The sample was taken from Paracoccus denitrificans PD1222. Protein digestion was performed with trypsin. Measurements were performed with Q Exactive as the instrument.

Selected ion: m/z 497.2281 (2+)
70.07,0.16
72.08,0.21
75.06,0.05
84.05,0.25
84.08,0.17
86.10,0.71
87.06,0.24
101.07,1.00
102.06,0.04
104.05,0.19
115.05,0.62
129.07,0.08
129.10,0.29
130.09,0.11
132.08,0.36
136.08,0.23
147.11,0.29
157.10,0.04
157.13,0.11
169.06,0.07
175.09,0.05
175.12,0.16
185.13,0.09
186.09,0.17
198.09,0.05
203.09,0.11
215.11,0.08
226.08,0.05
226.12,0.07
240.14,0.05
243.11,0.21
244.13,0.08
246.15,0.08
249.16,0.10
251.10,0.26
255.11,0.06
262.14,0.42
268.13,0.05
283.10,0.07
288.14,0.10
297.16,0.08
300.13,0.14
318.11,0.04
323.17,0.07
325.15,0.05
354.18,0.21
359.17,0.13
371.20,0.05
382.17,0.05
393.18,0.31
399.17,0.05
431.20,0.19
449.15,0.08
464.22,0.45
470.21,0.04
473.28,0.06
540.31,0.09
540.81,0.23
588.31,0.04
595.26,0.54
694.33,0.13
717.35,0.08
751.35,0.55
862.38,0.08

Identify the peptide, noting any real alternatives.
1. GGQGVMAMDK - 99%

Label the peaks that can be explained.
72.08 imm V; 84.05 imm Q-NH3; 84.08 imm K-NH3; 87.06 a2; 101.07 imm Q; 104.05 imm M; 115.05 b2; 129.10 y1-H2O; 130.09 y1-NH3; 147.11 y1; 157.10 int. GV; 175.09 int. MA-CO; 186.09 int. GQ; 203.09 int. MA; 215.11 a3; 226.08 b3-NH3; 243.11 b3; 244.13 y2-H2O; 262.14 y2; 283.10 b4-NH3; 288.14 int. GVM; 300.13 b4; 318.11 int. AMD; 359.17 int. GVMA; 382.17 b5-NH3; 393.18 y3; 431.20 y8-H2O²⁺; 449.15 int. MAMD; 464.22 y4; 595.26 y5; 694.33 y6; 751.35 y7; 862.38 y8-NH3

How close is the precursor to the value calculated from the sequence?
Calculated m/z: 497.2282; error: -0.3 ppm.

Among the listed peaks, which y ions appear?
y1, y2, y3, y4, y5, y6 and y7.

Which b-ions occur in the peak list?
b2, b3 and b4.

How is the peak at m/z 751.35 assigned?
The annotation at m/z 751.35 is y7, which stands for the last 7 residues (GVMAMDK), charge 1+.